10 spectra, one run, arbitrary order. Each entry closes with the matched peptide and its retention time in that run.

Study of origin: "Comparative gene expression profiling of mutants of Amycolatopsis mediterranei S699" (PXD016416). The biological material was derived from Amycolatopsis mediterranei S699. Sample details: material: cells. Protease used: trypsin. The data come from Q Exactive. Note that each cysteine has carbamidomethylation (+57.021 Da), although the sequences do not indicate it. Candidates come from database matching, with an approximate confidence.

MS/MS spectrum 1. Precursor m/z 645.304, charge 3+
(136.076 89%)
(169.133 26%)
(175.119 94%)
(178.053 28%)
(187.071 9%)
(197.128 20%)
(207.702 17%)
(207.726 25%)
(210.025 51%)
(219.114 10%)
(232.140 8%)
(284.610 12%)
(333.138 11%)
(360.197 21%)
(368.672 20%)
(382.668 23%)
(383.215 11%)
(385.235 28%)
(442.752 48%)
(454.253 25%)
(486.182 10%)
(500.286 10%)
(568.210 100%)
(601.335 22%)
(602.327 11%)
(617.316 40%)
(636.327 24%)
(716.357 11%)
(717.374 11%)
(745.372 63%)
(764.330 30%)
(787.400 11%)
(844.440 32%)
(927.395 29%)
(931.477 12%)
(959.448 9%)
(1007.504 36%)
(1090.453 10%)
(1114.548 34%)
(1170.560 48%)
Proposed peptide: HSNDNPVYYVQYAHAR (very high)
Marked peaks:
136.076: immonium Y
169.133: int PV-CO
175.119: y1
197.128: int PV
219.114: y4-NH3++
284.610: b5++
333.138: b6++
382.668: b7++
383.215: y3
454.253: y4
568.210: b5
617.316: y5
745.372: y6
764.330: b7
844.440: y7
927.395: b8
1007.504: y8
1090.453: b9
1170.560: y9
Elution time: 35.7 minutes

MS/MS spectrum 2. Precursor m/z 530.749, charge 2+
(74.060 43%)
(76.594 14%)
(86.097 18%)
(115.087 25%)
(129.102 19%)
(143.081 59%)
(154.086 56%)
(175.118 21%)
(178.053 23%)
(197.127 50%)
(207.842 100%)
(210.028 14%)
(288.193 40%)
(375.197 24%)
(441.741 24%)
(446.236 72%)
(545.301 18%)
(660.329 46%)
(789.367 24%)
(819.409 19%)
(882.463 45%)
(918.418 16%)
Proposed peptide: AAEEDVAAER (very high)
Marked peaks:
115.087: a2
143.081: b2
175.118: y1
375.197: y3
446.236: y4
545.301: y5
660.329: y6
789.367: y7
918.418: y8
Elution time: 23.9 minutes

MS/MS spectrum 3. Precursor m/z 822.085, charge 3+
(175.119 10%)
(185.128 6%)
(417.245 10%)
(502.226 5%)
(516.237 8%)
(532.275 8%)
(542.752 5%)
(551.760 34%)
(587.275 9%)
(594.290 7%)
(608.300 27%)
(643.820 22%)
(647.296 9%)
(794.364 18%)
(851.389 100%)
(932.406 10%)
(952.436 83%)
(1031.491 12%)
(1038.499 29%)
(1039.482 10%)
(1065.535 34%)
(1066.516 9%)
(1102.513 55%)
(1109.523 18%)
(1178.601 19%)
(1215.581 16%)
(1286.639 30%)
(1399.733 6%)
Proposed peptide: GATNTDRTDVAIALLTGFDDLER (very high)
Marked peaks:
175.119: y1
185.128: int AI
417.245: y3
516.237: b10++
532.275: y4
542.752: b11-H2O++
551.760: b11++
608.300: b12++
643.820: b13++
647.296: y5
794.364: y6
851.389: y7
932.406: b9
952.436: y8
1031.491: b10
1065.535: y9
1102.513: b11
1178.601: y10
1215.581: b12
1286.639: b13
1399.733: b14
Elution time: 55.6 minutes

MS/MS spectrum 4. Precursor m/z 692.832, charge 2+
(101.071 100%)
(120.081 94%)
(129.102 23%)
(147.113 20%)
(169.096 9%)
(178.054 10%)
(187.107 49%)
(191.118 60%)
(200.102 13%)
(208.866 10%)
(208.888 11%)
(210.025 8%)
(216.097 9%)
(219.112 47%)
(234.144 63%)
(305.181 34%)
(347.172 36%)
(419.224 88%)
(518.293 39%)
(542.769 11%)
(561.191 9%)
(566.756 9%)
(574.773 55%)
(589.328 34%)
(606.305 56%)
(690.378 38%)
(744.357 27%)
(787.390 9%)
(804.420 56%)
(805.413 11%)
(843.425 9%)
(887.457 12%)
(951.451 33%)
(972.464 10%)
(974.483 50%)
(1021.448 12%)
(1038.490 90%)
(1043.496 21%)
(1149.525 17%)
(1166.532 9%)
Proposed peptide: FAQSM[+15.9949]NTAVNASK (very high)
Marked peaks:
101.071: immonium Q
120.081: immonium F
129.102: y1-H2O
147.113: y1
191.118: a2
200.102: int AQ
216.097: int QS
219.112: b2
234.144: y2
305.181: y3
347.172: b3
419.224: y4
518.293: y5
574.773: y11-H2O++
589.328: y6
690.378: y7
787.390: y8-NH3
804.420: y8
887.457: y9-CH4SO
951.451: y9
974.483: y10-CH4SO
1021.448: y10-NH3
1038.490: y10
1149.525: y11-NH3
1166.532: y11
Elution time: 29.2 minutes

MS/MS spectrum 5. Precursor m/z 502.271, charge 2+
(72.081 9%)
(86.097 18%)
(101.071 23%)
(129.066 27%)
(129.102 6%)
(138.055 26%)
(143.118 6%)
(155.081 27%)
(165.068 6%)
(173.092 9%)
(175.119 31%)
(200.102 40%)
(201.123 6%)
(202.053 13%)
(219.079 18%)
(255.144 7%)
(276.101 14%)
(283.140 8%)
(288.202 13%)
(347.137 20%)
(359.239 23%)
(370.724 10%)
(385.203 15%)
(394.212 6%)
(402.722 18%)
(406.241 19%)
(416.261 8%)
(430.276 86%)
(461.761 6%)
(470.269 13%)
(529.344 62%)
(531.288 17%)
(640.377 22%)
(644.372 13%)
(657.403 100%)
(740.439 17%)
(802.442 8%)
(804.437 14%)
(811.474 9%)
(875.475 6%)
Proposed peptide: GAAM[+15.9949]QVAALR (very high)
Marked peaks:
72.081: immonium V
86.097: immonium L/I
101.071: a2
129.066: b2
175.119: y1
200.102: b3
219.079: int AM[+15.9949]
276.101: int M[+15.9949]Q
283.140: b4-CH4SO
288.202: y2
347.137: b4
359.239: y3
370.724: y7-CH4SO++
394.212: y7-NH3++
402.722: y7++
430.276: y4
470.269: p-CH4SO++
529.344: y5
640.377: y6-NH3
657.403: y6
740.439: y7-CH4SO
804.437: y7
811.474: y8-CH4SO
875.475: y8
Elution time: 36.0 minutes

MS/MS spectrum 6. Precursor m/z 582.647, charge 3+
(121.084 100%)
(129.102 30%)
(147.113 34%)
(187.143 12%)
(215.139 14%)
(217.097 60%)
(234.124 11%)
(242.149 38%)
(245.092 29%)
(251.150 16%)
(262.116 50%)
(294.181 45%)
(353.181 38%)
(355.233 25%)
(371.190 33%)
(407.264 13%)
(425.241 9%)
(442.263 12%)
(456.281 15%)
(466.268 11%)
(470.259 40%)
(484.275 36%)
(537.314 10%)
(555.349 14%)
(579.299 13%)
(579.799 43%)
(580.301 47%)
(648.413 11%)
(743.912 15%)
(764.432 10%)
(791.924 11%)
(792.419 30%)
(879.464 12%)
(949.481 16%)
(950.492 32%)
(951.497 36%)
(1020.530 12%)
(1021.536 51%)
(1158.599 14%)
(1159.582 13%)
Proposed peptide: FNTLLHAADDLQLFK (very high)
Marked peaks:
129.102: y1-H2O
147.113: y1
234.124: a2
245.092: b2-NH3
262.116: b2
294.181: y2
355.233: int LQL
407.264: y3
442.263: int NTLL
470.259: int DLQL
579.299: y10++
648.413: y5
949.481: y8
1020.530: y9
Elution time: 51.9 minutes

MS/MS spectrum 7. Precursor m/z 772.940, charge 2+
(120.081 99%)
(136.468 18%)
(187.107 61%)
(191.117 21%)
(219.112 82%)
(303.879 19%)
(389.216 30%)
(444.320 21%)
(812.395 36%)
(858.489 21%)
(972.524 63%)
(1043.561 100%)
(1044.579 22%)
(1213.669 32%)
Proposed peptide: FAIGIANEVADALLK (very high)
Marked peaks:
120.081: immonium F
191.117: a2
219.112: b2
389.216: b4
444.320: y4
858.489: y8
972.524: y9
1043.561: y10
1213.669: y12
Elution time: 57.0 minutes

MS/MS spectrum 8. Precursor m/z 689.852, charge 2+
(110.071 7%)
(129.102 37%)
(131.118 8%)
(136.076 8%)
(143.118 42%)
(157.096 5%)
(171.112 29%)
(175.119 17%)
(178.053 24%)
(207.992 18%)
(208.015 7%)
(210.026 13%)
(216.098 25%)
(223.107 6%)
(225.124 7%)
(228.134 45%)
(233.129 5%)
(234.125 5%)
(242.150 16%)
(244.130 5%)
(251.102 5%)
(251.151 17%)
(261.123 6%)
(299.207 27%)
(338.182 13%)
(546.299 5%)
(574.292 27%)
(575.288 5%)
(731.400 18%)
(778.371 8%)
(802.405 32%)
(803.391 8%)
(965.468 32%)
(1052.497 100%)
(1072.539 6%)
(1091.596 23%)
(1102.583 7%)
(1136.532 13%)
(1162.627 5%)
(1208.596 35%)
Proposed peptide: AVGVSYLDNGVER (very high)
Marked peaks:
129.102: int VG-CO
136.076: immonium Y
143.118: a2
157.096: int VG
171.112: b2
175.119: y1
223.107: int SY-CO
228.134: b3
244.130: int GVS
251.102: int SY
574.292: y5
802.405: y7
965.468: y8
1052.497: y9
1208.596: y11
Elution time: 38.0 minutes

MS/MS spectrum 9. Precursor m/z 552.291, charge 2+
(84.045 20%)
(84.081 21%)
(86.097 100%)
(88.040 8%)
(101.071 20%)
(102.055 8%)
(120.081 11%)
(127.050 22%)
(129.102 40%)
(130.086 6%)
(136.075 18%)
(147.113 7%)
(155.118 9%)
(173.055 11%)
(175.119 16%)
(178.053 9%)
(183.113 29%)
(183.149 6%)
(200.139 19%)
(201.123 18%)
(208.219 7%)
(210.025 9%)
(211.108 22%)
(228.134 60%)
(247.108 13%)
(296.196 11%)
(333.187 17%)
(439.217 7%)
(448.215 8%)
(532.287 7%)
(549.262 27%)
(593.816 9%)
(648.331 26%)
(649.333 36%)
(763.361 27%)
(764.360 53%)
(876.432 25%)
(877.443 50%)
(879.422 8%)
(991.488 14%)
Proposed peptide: LNLDVTDSAR (very high)
Marked peaks:
86.097: immonium L/I
88.040: immonium D
175.119: y1
183.113: int VT-H2O
200.139: a2
201.123: int VT
211.108: b2-NH3
228.134: b2
333.187: y3
439.217: b4-NH3
448.215: y4
549.262: y5
648.331: y6
763.361: y7
Elution time: 35.8 minutes

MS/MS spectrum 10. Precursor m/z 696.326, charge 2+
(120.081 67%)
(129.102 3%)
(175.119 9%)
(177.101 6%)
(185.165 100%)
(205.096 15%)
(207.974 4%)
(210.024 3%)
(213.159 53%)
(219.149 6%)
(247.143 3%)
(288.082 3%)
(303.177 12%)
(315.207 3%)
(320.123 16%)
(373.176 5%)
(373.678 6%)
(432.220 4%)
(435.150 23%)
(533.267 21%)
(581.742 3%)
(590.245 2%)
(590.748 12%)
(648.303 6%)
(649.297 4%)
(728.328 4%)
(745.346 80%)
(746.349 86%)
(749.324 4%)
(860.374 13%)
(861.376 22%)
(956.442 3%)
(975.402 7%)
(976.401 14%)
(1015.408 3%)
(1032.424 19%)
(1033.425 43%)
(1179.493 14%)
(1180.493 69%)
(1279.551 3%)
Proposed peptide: LVFGDDPDTEQR (very high)
Marked peaks:
120.081: immonium F
175.119: y1
177.101: int FG-CO
185.165: a2
205.096: int FG
213.159: b2
219.149: int VF-CO
247.143: int VF
288.082: int GDD
303.177: y2
320.123: int FGD
373.176: y6++
432.220: y3
435.150: int FGDD
533.267: y4
581.742: y10-NH3++
590.245: y10++
728.328: y6-NH3
745.346: y6
860.374: y7
975.402: y8
1015.408: y9-NH3
1032.424: y9
1179.493: y10
Elution time: 42.0 minutes